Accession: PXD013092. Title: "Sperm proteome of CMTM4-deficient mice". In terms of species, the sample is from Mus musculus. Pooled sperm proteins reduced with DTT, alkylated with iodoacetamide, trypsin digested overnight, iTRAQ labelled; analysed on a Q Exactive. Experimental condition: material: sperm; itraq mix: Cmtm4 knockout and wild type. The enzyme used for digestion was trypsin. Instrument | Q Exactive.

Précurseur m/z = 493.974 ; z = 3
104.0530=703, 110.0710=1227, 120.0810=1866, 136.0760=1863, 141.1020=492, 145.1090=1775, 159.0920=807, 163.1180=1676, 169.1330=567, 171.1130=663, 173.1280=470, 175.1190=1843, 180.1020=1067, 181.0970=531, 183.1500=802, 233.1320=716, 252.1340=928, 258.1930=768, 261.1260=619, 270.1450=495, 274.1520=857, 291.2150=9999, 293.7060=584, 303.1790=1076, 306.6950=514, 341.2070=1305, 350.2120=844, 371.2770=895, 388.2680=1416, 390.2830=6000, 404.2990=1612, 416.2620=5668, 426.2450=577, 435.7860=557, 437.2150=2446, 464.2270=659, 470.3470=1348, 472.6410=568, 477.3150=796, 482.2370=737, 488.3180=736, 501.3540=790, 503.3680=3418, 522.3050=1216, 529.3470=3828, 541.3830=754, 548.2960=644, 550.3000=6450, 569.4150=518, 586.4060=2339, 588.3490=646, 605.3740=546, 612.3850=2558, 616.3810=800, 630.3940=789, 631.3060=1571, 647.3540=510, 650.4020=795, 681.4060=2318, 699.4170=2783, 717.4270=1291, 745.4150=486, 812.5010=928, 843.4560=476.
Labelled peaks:
  291.2150 y1
  390.2830 y2
  503.3680 y3
  650.4020 y4
  303.1790 b2
  416.2620 b3
  529.3470 b4
  630.3940 b5
  717.4270 b6
  586.4060 y4-CH4SO
  612.3850 b5-H2O
  699.4170 b6-H2O
  812.5010 b7-H2O
  388.2680 a3
  501.3540 a4
  472.6410 precursor-CH4SO+++
  233.1320 LM[Oxidation]-CO internal
  261.1260 LM[Oxidation] internal
  104.0530 imm(M)
  145.1090 tag ion
Candidate: [iTRAQ4plex]-ASLLTSLM[Oxidation]LVK[iTRAQ4plex] (99%)
Chemical formula: C61[13C]6H122N14[15N]2O18S; Calculated mass: 1478.8986 Da; Bond coverage: 9 of 10; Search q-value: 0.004; Neutral mass: 1478.900 Da